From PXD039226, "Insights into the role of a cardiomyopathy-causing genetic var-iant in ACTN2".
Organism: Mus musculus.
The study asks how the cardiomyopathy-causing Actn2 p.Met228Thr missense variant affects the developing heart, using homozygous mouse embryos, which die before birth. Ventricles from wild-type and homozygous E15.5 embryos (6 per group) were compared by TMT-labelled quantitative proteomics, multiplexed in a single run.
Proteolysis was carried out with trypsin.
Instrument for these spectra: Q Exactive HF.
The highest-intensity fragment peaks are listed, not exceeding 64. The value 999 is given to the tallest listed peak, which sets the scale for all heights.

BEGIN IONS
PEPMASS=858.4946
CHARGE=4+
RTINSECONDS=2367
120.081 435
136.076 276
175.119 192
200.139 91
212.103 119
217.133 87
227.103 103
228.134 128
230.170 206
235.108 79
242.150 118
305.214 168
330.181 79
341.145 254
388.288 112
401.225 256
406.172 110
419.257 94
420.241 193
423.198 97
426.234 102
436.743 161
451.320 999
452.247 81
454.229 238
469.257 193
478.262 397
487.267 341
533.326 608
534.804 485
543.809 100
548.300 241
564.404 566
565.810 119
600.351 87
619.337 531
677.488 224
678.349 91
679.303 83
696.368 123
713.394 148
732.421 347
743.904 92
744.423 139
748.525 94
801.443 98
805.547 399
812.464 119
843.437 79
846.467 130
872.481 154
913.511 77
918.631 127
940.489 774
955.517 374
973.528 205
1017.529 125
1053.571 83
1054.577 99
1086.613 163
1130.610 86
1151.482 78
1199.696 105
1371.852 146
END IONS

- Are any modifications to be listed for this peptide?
  Yes (a TMTpro tag on the N-terminus, carbamidomethylation on C16 and a TMTpro tag on K28).

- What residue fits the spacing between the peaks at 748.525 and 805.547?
  Gap 57.022: glycine (G), residue mass 57.021.

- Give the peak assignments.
  y1 = 451.320 | y2 = 564.404 | y3 = 677.488 | y4 = 748.525 | y5 = 805.547 | y6 = 918.631 | y10 = 1371.852 | b1 = 420.241 | b2 = 533.326 | b4 = 744.423 | b5 = 801.443 | b6 = 872.481 | b7 = 973.528 | b8 = 1086.613 | b9 = 1199.696 | b7-H2O = 955.517 | internal IGA = 242.150 | internal PEN = 341.145 | internal IPEN = 454.229 | Imm-F = 120.081 | cleaved tag = 305.214

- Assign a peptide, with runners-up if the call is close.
  (tmtpro)-DIPNGATLLVGGFGLC(cam)GIPENLIGALLK(tmtpro)
Posterior probability: 99%

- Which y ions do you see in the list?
  y1, y2, y3, y4, y5, y6 and y10.

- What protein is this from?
  Succinyl-CoA:3-ketoacid coenzyme A transferase 1, mitochondrial (Oxct1, Q9D0K2), residues 52 to 79.

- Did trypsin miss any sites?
  No site was missed.

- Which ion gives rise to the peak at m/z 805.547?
  The identity of the m/z 805.547 peak is y5: the last 5 residues (GALLK), charge 1+.